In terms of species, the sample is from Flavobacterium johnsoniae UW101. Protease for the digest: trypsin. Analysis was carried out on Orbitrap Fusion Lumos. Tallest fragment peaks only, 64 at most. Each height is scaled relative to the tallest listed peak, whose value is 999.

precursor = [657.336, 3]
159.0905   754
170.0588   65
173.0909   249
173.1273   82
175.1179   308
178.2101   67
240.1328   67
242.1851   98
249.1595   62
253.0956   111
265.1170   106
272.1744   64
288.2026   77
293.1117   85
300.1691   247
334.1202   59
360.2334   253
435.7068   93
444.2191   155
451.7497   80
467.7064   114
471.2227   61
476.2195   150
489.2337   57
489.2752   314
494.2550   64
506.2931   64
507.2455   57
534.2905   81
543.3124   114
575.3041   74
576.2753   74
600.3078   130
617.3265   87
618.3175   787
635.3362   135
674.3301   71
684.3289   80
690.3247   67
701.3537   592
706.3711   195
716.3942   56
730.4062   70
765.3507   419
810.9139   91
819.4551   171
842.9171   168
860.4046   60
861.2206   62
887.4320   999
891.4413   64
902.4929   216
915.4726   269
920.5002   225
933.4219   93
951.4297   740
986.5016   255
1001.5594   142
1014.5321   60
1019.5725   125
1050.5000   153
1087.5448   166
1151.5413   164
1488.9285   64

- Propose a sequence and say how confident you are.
  TAIKEYLTVWM(ox)EEGKR (secure)

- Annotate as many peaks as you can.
  imm. W 159.0905; b2 173.0909; y1 175.1179; int. IK 242.1851; int. EY-CO 265.1170; int. EY 293.1117; int. WM(ox) 334.1202; y3 360.2334; y7-CH4SO 2+ 444.2191; b8-H2O 2+ 451.7497; y7-NH3 2+ 467.7064; y7 2+ 476.2195; y4 489.2752; int. EYLT 507.2455; int. IKEY 534.2905; b5 543.3124; y9 2+ 576.2753; y5-H2O 600.3078; y5 618.3175; y6-CH4SO 701.3537; b6 706.3711; y6 765.3507; y13-CH4SO 2+ 810.9139; b7 819.4551; y13 2+ 842.9171; y7-CH4SO 887.4320; b8-H2O 902.4929; b8 920.5002; y7-H2O 933.4219; y7 951.4297; y8-CH4SO 986.5016; b9-H2O 1001.5594; b9 1019.5725; y8 1050.5000; y9-CH4SO 1087.5448; y9 1151.5413

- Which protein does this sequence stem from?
  Candidate alpha,alpha-trehalase Glycoside hydrolase family 37 (Fjoh_1262, A5FKH1), residues 276 to 291.